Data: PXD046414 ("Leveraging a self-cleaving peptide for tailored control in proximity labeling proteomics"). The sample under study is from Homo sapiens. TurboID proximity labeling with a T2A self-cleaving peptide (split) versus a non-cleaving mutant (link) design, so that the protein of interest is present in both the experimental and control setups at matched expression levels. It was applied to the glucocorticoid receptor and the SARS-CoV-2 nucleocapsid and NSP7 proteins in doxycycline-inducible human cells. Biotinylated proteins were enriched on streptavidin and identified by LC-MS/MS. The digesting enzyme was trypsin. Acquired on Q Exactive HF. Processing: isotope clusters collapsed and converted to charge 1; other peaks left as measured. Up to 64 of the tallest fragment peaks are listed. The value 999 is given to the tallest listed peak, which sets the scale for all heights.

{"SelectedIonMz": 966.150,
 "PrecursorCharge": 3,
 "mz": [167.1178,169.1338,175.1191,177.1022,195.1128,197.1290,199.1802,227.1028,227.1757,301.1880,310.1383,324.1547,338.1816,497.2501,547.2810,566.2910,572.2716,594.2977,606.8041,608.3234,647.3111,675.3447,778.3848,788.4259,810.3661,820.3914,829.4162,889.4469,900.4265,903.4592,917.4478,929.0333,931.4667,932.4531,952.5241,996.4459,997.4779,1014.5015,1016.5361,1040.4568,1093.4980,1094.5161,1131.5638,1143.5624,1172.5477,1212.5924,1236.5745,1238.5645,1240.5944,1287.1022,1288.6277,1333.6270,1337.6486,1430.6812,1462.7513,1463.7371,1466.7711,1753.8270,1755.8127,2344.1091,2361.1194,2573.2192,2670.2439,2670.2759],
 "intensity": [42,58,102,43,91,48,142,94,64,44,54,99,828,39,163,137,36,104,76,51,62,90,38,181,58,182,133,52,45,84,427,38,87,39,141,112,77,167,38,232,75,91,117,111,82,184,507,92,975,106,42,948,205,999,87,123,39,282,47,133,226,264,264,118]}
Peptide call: ILPPDQRPPEPPEPPPVTEEDLDYR
Confidence: confident
PTMs: none | Elemental formula: C130H198N32O43 | Theoretical neutral mass: 2895.4291 Da | Bonds covered: 12 of 24 | Species: Homo sapiens | Observed mass: 2895.428 Da | Stretches of unproven order: P4-D5, Q6-E10, P11-E13, P16-V17, T18-E19, E20-D21, L22-D23
Interpreted peaks: 1430.68 [y12] | 1333.63 [y11] | 338.18 [y2] | 1236.57 [y10] | 1753.83 [y15] | 2573.22 [y22] | 1040.46 [y8] | 2361.12 [y20] | 820.39 [y14-NH3(2+)] | 199.18 [a2] | 566.29 [y4] | 2344.11 [y20-NH3] | 2670.28 [y23] | 1287.10 [y22(2+)] | 594.30 [internal PPDQR] | 175.12 [y1] | 324.15 [internal PPE] | 227.10 [internal PE] | 195.11 [internal PP] | 1172.55 [y20-NH3(2+)] | 227.18 [b2] | 169.13 [internal PV-CO] | 810.37 [y6] | 310.14 [internal PPD] | 197.13 [internal PV] | 167.12 [internal PP-CO] | 497.25 [internal PDQR] | 1466.77 [b13]